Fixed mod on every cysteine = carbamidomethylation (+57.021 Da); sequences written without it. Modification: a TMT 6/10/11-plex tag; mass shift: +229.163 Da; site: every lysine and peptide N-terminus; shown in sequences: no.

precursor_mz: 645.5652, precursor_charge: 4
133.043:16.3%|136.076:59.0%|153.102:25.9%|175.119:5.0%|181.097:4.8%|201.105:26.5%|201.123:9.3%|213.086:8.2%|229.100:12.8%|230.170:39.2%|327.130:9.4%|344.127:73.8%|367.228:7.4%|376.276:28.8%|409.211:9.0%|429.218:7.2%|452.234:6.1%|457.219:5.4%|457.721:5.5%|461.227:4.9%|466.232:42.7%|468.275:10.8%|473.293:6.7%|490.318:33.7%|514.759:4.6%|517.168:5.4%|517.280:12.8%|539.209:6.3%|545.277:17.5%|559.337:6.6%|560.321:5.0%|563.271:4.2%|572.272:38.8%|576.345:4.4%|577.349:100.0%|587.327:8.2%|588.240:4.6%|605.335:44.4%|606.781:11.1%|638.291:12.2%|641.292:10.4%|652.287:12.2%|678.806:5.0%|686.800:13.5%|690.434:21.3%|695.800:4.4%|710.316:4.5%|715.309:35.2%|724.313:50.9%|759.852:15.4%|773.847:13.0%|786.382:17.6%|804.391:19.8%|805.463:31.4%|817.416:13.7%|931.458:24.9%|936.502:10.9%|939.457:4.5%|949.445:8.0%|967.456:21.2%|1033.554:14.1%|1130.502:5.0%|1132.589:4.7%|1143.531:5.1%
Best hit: HTHPDNPDCSGVPMDISNK
Match confidence: 99%
Modifications: only the fixed ones
Calculated monoisotopic mass: 2578.2310 Da
Mass error: +0.3 ppm
Explained intensity: 74%
From protein: Transmembrane 9 superfamily member (TM9SF2, A0A8V0XMH2)
Organism: Gallus gallus
Stretches of unproven order: P4-D5
Explained peaks: {"577.349": "y3+", "344.127": "int(PMD)", "724.313": "b11++", "605.335": "b3+", "466.232": "b6++", "230.170": "whole tag", "572.272": "b8++", "715.309": "b11-H2O++", "490.318": "y2+", "805.463": "y5+", "376.276": "y1+", "201.105": "int(PM-CO)", "931.458": "b6+", "690.434": "y4+", "133.043": "C(cam) immonium", "1033.554": "y7+", "817.416": "b5+", "686.800": "b10-H2O++", "773.847": "b12++", "229.100": "int(PM)", "517.280": "y7++", "652.287": "b9++", "936.502": "y6+", "468.275": "b2+", "327.130": "int(PDN)", "201.123": "int(IS)", "409.211": "b5++", "213.086": "int(PD)", "587.327": "b3-H2O+", "367.228": "b1+", "473.293": "y2-NH3+", "559.337": "y3-H2O+", "539.209": "int(PDNPD)", "457.721": "b6-NH3++", "517.168": "int(PDCSG)", "1143.531": "b8+", "560.321": "y3-NH3+", "514.759": "b7++", "695.800": "b10++", "563.271": "b8-H2O++"}

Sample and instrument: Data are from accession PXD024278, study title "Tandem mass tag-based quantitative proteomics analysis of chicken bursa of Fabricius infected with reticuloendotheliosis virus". The analysed material came from Gallus gallus. Recorded for this sample: strain: specific-pathogen-free chicken; material: bursa of Fabricius; fraction: 5. The digest was prepared with trypsin. Note that the data were acquired on Q Exactive Plus with HCD fragmentation.